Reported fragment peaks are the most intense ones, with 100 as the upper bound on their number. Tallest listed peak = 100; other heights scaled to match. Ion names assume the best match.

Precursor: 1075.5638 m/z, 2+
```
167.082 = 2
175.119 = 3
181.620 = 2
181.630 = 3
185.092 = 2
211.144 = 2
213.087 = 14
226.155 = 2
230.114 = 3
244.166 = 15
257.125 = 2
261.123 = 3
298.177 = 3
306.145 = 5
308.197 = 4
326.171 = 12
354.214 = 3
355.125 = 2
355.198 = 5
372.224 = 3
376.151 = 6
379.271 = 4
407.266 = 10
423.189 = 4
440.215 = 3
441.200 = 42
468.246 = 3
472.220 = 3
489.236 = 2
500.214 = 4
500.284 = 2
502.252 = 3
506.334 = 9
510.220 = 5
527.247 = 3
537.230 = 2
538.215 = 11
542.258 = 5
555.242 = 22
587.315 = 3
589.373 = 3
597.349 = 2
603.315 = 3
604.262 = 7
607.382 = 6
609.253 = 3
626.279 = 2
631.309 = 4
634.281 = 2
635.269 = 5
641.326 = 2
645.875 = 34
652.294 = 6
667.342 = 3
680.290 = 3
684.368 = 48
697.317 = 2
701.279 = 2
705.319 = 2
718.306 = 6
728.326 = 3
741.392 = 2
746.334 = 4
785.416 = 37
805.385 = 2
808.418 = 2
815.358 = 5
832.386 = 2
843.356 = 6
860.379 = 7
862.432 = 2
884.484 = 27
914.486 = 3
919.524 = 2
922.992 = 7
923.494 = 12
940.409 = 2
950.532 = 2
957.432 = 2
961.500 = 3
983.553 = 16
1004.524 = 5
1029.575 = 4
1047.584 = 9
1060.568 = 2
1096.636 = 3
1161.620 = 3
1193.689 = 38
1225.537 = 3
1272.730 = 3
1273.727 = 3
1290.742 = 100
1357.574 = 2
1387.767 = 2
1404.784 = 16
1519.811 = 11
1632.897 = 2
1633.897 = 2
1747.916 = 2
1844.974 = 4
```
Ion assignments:
167.082  PS-H2O internal
185.092  PS internal
211.144  PL internal
213.087  PD internal
226.155  y2-H2O
244.166  y2
257.125  QQ internal
261.123  YP internal
298.177  VTP internal
306.145  b3
308.197  PPL internal
326.171  PDL internal
354.214  y3-H2O
355.198  y3-NH3
372.224  y3
376.151  YPD internal
407.266  PPLV internal
440.215  LDNP internal
441.200  PDLD internal
489.236  YPDL internal
500.214  b5-H2O
500.284  y4
506.334  PPLVV internal
555.242  PDLDN internal
587.315  y5
597.349  y11²⁺
603.315  a6
607.382  PPLVVT internal
631.309  b6
645.875  y12²⁺
652.294  PDLDNP internal
667.342  y6-NH3
684.368  y6
728.326  b7-H2O
746.334  b7
785.416  y7
832.386  a8
843.356  b8-NH3
860.379  b8
884.484  y8
914.486  y17-NH3²⁺
922.992  y17²⁺
923.494  y17²⁺ isotope
940.409  b9-NH3
957.432  b9
983.553  y9
1004.524  y18²⁺
1096.636  y10
1193.689  y11
1272.730  y12-H2O
1273.727  y12-NH3
1290.742  y12
1387.767  y13-NH3
1404.784  y13
1519.811  y14
1632.897  y15
1633.897  y15 isotope
1747.916  y16
1844.974  y17
Candidate sequences:
- AAYPDLDNPPLVVTPSQQPK	0.99
Formula: C97H152N24O31
Monoisotopic mass: 2149.1055 Da
Precursor mass error: +3.5 ppm
Matched intensity: 81%
Backbone bonds with an ion: 17 of 19
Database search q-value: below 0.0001
Protein: Arginine--tRNA ligase, cytoplasmic (RARS1, P37880)
Organism: Cricetulus griseus
Observed mass: 2149.113 Da
Order not shown by the fragments: P19-K20
Probable co-eluting peptide: RGSDELFSTC(cam)VSNGPFIMSSSTSAANGNDSK (3+), giving y6 634.281, y7 705.319, b7 805.385, y13 1225.537

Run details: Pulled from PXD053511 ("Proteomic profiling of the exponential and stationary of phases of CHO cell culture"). The sample originates from Cricetulus griseus. The sample: strain: CHO-K1GS (non-antibody producing); material: cell pellet; medium: CD FortiCHO with 4 mM L-glutamine; treatment: cycloheximide before harvest; dose: 100 µg/ml for 5 min; time: 96 h (exponential phase). Enzyme: trypsin. Spectra were recorded on Orbitrap Eclipse using HCD fragmentation.